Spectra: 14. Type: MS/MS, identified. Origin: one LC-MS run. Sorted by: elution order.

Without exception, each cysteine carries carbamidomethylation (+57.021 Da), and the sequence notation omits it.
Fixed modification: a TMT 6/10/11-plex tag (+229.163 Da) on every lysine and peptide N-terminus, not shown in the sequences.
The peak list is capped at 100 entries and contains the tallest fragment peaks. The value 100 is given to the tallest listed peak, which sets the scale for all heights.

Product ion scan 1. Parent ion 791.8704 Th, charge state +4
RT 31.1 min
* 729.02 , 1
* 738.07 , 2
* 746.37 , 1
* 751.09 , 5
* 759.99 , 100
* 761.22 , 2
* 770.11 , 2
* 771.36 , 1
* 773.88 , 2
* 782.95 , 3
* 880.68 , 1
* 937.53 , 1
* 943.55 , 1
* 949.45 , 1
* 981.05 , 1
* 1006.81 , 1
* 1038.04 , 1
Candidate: DAVQQDGFNSLNTAHATENHGTGNHTAQ - 90%
Marked peaks:
759.99 → b12^2

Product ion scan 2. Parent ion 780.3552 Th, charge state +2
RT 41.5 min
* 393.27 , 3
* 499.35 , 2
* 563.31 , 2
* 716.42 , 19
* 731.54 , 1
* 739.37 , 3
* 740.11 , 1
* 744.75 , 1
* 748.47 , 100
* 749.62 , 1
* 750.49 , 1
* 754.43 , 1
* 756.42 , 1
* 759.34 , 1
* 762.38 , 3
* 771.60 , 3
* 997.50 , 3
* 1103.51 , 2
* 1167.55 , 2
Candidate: M[Oxidation]ADNEVM[Oxidation]DAFR - 90%
Marked peaks:
393.27 → y3
563.31 → b3
771.60 → precursor-H2O^2
997.50 → y8
1167.55 → b8

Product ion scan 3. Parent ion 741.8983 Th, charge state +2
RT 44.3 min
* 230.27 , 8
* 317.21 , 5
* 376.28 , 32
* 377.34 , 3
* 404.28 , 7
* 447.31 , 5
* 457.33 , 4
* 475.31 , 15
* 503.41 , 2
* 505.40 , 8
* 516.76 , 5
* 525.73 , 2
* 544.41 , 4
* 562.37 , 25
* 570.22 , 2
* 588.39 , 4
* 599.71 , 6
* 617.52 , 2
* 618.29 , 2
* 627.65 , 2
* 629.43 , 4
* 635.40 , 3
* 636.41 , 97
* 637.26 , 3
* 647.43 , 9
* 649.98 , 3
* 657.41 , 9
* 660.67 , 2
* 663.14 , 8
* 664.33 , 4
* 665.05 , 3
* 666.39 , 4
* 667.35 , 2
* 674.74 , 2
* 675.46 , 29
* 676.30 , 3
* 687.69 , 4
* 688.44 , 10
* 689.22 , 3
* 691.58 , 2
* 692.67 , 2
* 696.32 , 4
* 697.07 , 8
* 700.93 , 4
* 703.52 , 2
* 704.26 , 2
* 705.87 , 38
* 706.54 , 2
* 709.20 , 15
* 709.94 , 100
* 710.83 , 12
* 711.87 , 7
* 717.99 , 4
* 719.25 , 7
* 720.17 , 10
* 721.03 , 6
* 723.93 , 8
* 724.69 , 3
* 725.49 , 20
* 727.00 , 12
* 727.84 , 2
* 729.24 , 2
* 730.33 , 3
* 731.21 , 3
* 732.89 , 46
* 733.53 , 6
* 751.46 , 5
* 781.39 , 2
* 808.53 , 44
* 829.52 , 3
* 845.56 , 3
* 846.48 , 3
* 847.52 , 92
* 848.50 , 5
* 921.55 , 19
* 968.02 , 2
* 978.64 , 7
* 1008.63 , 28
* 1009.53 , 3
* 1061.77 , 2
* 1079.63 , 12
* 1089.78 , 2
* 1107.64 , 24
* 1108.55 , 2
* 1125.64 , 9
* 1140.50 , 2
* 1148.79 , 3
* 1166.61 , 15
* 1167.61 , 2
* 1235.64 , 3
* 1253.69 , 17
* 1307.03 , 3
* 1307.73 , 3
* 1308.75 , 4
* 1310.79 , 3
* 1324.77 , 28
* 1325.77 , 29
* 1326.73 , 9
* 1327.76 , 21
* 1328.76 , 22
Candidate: SSASIGDMEK - 99%
Marked peaks:
317.21 → b1
376.28 → a2 or y1
404.28 → b2
447.31 → a3
457.33 → b3-H2O
475.31 → b3
505.40 → y2
544.41 → b4-H2O
562.37 → b4
636.41 → y3
637.26 → y3 iso1
647.43 → a5
657.41 → b5-H2O
675.46 → b5
676.30 → b5 iso1
732.89 → precursor-H2O^2
751.46 → y4
808.53 → y5
829.52 → b7-H2O
847.52 → b7
848.50 → b7 iso1
921.55 → y6
978.64 → b8
1008.63 → y7
1009.53 → y7 iso1
1079.63 → y8
1107.64 → b9
1108.55 → b9 iso1
1166.61 → y9
1167.61 → y9 iso1

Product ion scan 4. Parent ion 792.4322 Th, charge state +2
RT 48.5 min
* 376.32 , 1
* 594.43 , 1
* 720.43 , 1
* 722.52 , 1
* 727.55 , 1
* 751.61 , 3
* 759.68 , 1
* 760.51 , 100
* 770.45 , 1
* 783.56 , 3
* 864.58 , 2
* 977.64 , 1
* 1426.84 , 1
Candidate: TM[Oxidation]ELAAQSMK - 90%
Marked peaks:
376.32 → y1
594.43 → y3
720.43 → b4
722.52 → y4
783.56 → precursor-H2O^2
864.58 → y6
977.64 → y7

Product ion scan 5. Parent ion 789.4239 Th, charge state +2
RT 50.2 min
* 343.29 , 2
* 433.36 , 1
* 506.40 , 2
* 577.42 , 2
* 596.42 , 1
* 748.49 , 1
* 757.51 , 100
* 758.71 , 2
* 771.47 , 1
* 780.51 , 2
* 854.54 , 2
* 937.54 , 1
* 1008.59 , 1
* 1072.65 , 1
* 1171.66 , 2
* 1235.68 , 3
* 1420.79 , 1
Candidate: IYAM[Oxidation]GGGSYGK - 90%
Marked peaks:
343.29 → b1
433.36 → y2
506.40 → b2
577.42 → b3
596.42 → y3
780.51 → y6-NH3
854.54 → y7
1235.68 → y10

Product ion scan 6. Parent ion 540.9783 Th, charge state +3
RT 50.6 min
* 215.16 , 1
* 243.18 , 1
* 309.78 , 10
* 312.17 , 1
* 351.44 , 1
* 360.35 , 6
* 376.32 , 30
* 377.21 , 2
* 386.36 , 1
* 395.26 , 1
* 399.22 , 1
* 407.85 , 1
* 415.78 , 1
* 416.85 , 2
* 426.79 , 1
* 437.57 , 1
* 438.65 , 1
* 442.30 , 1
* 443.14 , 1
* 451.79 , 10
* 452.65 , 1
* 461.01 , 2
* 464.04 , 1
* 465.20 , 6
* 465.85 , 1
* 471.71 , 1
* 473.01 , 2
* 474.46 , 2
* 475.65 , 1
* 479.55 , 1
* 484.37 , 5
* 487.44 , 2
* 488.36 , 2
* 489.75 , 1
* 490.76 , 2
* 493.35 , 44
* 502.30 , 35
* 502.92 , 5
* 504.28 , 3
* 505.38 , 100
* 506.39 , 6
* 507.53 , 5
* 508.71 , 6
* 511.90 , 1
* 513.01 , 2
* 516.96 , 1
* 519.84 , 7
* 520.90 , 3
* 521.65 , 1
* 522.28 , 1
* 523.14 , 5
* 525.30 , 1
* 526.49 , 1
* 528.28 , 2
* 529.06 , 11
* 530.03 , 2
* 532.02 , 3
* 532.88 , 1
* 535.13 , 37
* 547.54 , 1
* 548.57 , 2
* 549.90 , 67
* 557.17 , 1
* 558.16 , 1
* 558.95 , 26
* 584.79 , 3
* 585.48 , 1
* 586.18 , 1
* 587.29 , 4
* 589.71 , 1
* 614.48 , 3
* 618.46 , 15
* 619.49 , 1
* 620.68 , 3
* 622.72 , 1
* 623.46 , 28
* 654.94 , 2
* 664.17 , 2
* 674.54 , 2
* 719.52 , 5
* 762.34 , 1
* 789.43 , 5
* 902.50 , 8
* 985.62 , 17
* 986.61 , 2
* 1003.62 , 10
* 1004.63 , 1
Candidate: QTQSDLTIEK - 99%
Marked peaks:
309.78 → y3^2
360.35 → y4^2
376.32 → y1
377.21 → y1 iso1
451.79 → b6^2
474.46 → y6^2
488.36 → y2-NH3
493.35 → b7-H2O^2
502.30 → b7^2
505.38 → y2
506.39 → y2 iso1
535.13 → precursor-H2O^3
549.90 → b8-H2O^2
558.95 → b8^2
587.29 → b3
614.48 → b9-H2O^2
618.46 → y3
619.49 → y3 iso1
623.46 → b9^2 or y9-H2O^2
719.52 → y4
789.43 → b5
902.50 → b6
985.62 → b7-H2O
986.61 → b7-H2O iso1
1003.62 → b7
1004.63 → b7 iso1

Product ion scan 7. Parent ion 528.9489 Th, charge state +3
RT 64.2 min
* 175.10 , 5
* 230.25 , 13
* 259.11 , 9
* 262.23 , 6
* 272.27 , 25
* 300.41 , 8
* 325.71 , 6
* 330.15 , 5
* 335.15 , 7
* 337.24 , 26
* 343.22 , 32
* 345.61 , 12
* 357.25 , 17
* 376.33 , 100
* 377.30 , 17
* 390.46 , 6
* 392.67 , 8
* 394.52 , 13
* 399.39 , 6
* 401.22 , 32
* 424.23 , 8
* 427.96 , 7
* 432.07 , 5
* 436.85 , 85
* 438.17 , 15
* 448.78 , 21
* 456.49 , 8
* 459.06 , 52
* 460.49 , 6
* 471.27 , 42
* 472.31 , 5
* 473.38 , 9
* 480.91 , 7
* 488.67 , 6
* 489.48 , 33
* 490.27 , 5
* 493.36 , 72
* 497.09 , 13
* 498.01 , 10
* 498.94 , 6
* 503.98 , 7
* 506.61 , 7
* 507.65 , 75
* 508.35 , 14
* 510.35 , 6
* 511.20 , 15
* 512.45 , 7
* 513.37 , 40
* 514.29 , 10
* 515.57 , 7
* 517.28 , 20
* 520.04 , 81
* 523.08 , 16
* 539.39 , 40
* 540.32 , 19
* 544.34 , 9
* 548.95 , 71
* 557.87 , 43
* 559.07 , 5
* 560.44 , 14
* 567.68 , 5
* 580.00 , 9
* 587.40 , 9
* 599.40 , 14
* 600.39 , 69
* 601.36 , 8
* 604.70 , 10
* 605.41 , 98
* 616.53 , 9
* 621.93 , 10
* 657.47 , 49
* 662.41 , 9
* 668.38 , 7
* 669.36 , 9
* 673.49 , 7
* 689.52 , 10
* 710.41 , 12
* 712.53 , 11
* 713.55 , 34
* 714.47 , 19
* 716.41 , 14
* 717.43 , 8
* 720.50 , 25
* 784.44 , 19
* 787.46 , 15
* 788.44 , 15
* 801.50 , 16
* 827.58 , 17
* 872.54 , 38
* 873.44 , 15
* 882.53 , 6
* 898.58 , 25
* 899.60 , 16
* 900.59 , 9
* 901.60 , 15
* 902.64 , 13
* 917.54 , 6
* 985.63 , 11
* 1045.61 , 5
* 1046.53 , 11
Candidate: WQEQALEQAPR - 90%
Marked peaks:
175.10 → y1
272.27 → y2
343.22 → y3
357.25 → y6^2
427.96 → b5-H2O^2
436.85 → b5^2
471.27 → y4
472.31 → y4 iso1
493.36 → b6^2
512.45 → y9-H2O^2
523.08 → precursor-H2O^3
544.34 → b2
548.95 → b7-H2O^2
557.87 → b7^2
600.39 → y5
601.36 → y5 iso1
621.93 → b8^2
657.47 → b9^2
673.49 → b3
713.55 → y6
714.47 → y6 iso1
784.44 → y7 or b4-NH3
801.50 → b4
872.54 → b5
873.44 → b5 iso1
985.63 → b6

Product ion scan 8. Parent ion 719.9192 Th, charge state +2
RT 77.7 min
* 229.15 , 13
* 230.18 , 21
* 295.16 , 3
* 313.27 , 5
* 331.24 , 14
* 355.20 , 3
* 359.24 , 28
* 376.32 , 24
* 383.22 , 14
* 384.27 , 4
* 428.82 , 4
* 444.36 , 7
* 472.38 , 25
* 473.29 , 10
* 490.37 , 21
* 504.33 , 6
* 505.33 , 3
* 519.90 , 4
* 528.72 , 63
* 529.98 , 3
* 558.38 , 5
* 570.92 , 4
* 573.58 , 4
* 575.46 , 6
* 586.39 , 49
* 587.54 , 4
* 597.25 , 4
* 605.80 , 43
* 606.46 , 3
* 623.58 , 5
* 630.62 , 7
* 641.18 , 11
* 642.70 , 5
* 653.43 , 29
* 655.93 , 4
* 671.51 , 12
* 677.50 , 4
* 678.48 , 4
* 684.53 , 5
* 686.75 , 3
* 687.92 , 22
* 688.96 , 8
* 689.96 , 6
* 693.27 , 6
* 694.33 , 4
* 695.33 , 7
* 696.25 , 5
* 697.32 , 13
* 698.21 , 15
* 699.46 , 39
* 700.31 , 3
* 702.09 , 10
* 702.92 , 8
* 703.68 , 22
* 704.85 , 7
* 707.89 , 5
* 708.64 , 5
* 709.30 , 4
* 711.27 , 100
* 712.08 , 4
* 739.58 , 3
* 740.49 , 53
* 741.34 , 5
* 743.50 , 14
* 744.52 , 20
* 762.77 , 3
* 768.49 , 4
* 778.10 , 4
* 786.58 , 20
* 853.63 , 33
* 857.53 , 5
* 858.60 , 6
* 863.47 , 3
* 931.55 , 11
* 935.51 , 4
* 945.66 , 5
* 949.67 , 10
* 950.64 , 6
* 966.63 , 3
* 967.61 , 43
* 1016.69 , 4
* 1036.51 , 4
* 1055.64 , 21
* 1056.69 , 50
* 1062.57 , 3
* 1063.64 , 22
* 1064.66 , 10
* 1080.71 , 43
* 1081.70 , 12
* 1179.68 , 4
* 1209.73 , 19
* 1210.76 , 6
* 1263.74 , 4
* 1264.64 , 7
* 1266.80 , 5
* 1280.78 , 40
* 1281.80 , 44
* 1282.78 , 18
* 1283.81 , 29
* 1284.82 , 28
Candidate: ELNLSYNK - 99%
Marked peaks:
331.24 → a1
359.24 → b1
376.32 → y1
444.36 → a2
472.38 → b2
473.29 → b2 iso1
490.37 → y2
558.38 → a3
586.39 → b3
587.54 → b3 iso1
653.43 → y3
671.51 → a4
699.46 → b4
700.31 → b4 iso1
711.27 → precursor-H2O^2
740.49 → y4
741.34 → y4 iso1
768.49 → b5-H2O
786.58 → b5
853.63 → y5
931.55 → b6-H2O
949.67 → b6
967.61 → y6
1063.64 → b7
1064.66 → b7 iso1
1080.71 → y7
1081.70 → y7 iso1

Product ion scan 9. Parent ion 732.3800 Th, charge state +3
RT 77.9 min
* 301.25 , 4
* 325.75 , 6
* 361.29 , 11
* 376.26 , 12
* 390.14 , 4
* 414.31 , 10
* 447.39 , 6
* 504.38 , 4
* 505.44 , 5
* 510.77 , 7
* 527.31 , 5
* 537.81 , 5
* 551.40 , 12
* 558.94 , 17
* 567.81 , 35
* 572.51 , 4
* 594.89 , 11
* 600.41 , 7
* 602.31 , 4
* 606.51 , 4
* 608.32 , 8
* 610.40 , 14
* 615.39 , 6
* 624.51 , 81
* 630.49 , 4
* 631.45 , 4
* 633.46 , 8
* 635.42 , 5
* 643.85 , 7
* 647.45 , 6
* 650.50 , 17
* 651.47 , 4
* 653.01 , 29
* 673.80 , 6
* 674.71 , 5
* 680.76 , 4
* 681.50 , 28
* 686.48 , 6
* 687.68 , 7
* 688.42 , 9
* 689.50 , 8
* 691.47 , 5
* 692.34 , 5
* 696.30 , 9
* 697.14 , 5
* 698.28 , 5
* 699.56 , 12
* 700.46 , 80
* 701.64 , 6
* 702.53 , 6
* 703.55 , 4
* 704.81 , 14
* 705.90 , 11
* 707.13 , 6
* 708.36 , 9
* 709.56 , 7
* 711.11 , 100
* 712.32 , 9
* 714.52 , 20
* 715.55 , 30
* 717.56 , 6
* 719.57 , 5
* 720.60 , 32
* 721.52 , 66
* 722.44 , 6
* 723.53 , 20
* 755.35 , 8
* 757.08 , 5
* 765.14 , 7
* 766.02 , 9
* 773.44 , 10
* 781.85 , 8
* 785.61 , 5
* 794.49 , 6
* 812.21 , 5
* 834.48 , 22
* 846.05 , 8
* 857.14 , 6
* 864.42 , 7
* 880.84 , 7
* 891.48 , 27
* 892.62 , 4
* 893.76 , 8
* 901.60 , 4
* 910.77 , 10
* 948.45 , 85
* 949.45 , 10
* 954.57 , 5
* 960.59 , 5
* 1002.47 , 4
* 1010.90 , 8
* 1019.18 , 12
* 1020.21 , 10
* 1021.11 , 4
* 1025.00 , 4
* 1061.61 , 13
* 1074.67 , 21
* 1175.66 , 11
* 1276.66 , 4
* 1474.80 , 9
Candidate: ALHVAPTTNLGGPECCLR - 99%
Marked peaks:
301.25 → b1
325.75 → b4^2
361.29 → b5^2
414.31 → b2
551.40 → b3
558.94 → b9-H2O^2
567.81 → b9^2
594.89 → y16^3
608.32 → y4
624.51 → b10^2
650.50 → b4
651.47 → b4 iso1
653.01 → b11^2
681.50 → b12^2
721.52 → b5
722.44 → b5 iso1
773.44 → y14^2
794.49 → b14^2
834.48 → y6
891.48 → y7
892.62 → y7 iso1
901.60 → b7-H2O
948.45 → y8
949.45 → y8 iso1
954.57 → b16^2
1061.61 → y9
1175.66 → y10
1276.66 → y11
1474.80 → y13

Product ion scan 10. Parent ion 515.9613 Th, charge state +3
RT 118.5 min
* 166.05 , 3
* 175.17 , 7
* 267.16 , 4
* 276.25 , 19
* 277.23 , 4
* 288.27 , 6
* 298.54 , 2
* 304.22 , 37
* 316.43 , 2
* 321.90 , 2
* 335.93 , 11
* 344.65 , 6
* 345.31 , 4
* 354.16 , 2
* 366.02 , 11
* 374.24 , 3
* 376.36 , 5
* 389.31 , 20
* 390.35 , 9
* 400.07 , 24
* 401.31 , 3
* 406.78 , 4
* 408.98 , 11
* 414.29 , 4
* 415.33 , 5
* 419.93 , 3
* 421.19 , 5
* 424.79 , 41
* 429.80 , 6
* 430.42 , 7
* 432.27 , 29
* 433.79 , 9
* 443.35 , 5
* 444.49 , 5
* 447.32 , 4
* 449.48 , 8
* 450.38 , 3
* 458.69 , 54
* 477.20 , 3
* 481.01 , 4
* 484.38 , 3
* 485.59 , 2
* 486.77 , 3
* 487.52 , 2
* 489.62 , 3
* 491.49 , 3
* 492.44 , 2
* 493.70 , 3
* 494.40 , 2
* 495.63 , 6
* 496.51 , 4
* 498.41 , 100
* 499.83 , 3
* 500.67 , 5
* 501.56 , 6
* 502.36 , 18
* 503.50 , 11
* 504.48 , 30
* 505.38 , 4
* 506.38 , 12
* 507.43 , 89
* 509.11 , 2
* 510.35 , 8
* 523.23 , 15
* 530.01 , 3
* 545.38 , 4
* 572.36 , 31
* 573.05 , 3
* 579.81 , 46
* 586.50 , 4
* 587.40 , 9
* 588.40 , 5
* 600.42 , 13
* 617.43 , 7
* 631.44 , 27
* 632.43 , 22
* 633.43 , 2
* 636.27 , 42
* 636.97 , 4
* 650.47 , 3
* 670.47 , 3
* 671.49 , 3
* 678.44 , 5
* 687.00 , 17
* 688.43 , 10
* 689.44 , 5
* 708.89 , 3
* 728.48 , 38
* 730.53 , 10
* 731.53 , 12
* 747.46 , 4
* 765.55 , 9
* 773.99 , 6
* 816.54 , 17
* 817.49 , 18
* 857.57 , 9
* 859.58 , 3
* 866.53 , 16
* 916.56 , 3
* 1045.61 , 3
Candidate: EDLTQVELLTR - 90%
Marked peaks:
175.17 → y1
276.25 → y2
366.02 → y6^2
389.31 → y3
408.98 → b5^2
429.80 → y7^2
458.69 → b6^2
484.38 → y4-H2O
502.36 → y4
523.23 → b7^2
579.81 → b8^2
587.40 → b3
631.44 → y5
636.27 → b9^2
688.43 → b4
689.44 → b4 iso1
730.53 → y6
816.54 → b5

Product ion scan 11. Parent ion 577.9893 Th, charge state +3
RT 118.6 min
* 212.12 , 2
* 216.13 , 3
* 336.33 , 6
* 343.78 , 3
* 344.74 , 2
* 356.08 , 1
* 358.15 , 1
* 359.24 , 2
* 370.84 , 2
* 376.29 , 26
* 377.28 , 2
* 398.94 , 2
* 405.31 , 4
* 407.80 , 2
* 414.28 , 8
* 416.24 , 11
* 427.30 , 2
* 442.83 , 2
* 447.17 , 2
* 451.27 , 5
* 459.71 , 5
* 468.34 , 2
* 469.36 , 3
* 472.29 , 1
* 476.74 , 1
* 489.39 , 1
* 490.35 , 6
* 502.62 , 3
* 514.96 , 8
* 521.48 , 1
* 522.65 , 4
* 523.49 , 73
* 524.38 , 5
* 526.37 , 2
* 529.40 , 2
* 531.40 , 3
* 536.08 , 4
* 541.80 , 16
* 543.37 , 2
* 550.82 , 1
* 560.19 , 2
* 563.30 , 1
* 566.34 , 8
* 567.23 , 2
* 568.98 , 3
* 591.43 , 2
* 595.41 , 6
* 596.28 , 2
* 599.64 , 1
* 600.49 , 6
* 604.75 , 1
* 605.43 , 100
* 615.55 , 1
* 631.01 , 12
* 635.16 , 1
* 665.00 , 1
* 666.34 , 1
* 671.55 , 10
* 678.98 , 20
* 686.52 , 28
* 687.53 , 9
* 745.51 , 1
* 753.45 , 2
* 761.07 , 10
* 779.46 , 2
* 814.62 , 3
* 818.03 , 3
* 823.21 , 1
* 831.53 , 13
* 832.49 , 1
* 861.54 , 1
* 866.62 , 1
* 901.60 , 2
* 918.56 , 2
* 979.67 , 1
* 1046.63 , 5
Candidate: SVLAACSQYFK - 99%
Marked peaks:
336.33 → b5^2
343.78 → y3^2
376.29 → y1
377.28 → y1 iso1
416.24 → b6^2 or b2
514.96 → b8-H2O^2
523.49 → y2
524.38 → y2 iso1
529.40 → b3
531.40 → y6^2
600.49 → b4
605.43 → b9^2
671.55 → b5
678.98 → b10^2
686.52 → y3
687.53 → y3 iso1
814.62 → y4
831.53 → b6
832.49 → b6 iso1
918.56 → b7
1046.63 → b8

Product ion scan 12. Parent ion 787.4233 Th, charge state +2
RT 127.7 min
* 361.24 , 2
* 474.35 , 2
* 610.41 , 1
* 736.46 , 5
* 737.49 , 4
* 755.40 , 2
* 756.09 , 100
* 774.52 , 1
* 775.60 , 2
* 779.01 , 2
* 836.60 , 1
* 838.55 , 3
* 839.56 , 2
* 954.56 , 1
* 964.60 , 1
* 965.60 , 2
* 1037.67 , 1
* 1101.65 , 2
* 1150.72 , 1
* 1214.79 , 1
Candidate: MIFDVESM[Oxidation]K - 90%
Marked peaks:
361.24 → b1
474.35 → b2
610.41 → y3
736.46 → b4
838.55 → y5
964.60 → b6

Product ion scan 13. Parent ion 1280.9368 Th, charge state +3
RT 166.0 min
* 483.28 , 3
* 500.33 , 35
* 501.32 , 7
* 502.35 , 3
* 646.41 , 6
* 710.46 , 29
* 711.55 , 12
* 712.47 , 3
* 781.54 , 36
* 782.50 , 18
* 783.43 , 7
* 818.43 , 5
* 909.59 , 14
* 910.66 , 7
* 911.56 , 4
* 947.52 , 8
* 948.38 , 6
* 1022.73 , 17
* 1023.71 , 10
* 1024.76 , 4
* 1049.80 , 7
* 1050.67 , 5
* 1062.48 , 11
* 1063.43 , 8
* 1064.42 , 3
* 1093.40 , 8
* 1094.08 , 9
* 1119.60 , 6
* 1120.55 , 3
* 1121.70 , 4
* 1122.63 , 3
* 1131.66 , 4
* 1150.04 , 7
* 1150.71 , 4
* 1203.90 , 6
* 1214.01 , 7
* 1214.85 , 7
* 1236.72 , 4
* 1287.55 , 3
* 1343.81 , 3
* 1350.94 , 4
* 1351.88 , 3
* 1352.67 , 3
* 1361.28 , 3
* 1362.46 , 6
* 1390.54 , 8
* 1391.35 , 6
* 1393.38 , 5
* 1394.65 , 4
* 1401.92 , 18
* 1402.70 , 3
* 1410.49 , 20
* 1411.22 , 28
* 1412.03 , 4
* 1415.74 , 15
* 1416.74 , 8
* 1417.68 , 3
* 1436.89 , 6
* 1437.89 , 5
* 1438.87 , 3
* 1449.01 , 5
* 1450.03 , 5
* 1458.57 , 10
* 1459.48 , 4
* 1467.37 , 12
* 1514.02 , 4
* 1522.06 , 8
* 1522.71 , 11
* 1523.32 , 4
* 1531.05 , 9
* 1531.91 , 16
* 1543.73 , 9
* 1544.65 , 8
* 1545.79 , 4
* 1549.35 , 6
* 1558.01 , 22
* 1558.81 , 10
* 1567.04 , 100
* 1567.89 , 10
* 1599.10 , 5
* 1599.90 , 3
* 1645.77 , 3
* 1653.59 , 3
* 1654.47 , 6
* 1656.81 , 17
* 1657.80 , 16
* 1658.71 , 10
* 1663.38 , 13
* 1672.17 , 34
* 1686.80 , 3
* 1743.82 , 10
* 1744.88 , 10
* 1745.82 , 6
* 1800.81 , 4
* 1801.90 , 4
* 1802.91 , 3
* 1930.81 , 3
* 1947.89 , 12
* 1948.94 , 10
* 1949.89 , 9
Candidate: EDGDGDEDGPAQQLSGFNTNQSNNVLQAPLPPMR - 99%
Marked peaks:
483.28 → y4-NH3
500.33 → y4
501.32 → y4 iso1
646.41 → b4
710.46 → y6
711.55 → y6 iso1
781.54 → y7
782.50 → y7 iso1
818.43 → b6
909.59 → y8
910.66 → y8 iso1
1022.73 → y9
1023.71 → y9 iso1
1049.80 → y19^2
1062.48 → b8
1063.43 → b8 iso1
1119.60 → b9
1120.55 → b9 iso1
1121.70 → y10
1122.63 → y10 iso1
1287.55 → b11
1410.49 → b25^2
1415.74 → b12
1416.74 → b12 iso1
1436.89 → y13
1437.89 → y13 iso1
1531.05 → b27^2
1543.73 → b13
1544.65 → b13 iso1
1656.81 → b14
1657.80 → b14 iso1
1743.82 → b15
1744.88 → b15 iso1
1800.81 → b16
1801.90 → b16 iso1
1947.89 → b17
1948.94 → b17 iso1

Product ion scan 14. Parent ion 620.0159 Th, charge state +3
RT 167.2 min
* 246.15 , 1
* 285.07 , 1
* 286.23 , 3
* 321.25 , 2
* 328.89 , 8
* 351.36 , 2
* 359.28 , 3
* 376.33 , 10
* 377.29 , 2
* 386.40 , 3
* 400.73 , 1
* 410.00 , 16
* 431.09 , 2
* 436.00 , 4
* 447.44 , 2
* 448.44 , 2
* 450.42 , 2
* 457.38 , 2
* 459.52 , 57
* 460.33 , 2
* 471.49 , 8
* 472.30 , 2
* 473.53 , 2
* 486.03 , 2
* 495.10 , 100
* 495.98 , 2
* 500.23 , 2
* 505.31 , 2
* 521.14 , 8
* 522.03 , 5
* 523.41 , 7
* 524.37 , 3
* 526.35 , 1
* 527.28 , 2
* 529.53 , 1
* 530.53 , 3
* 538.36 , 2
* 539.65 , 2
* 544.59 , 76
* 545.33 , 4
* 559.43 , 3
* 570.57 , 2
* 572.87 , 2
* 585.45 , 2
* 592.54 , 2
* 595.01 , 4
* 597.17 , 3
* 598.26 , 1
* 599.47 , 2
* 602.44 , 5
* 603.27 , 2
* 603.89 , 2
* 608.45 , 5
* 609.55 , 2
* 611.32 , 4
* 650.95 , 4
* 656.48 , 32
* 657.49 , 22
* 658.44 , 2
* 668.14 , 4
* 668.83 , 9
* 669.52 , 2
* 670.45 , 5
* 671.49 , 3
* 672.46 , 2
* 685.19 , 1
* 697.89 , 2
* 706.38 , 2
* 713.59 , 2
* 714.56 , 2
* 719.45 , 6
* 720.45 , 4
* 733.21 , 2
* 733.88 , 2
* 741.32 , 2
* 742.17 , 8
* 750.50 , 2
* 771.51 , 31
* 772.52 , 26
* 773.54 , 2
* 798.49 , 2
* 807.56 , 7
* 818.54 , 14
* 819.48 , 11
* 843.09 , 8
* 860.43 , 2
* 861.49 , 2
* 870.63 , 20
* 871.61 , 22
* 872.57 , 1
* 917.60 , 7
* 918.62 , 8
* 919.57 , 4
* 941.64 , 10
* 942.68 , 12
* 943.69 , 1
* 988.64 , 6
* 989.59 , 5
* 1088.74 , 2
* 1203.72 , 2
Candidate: CLSEVVAVDPSILAR - 99%
Marked peaks:
328.89 → y6^2
359.28 → y3
386.40 → y7^2
410.00 → b5^2
436.00 → y8^2
459.52 → b6^2
471.49 → y9^2
495.10 → b7^2
521.14 → y10^2
544.59 → b8^2
559.43 → y5
656.48 → y6
719.45 → b4
750.50 → b12^2
771.51 → y7
818.54 → b5
870.63 → y8
917.60 → b6
941.64 → y9
988.64 → b7

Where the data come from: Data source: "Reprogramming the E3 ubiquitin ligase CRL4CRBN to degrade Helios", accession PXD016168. The material is from Homo sapiens. Sample conditions: run type: fraction series; strain: Jurkat; material: cells; health: T-cell acute lymphoblastic leukemia cell line; time: 4 hours; tmt channels: vehicle (DMSO) x3, ALV1 1 µM, ALV2 1 µM; fraction: 17. Proteolysis was carried out with trypsin. Mass spectrometer: Orbitrap Fusion Lumos. Fragmentation method: CID. MS2 resolution: low (0.5 m/z tolerance).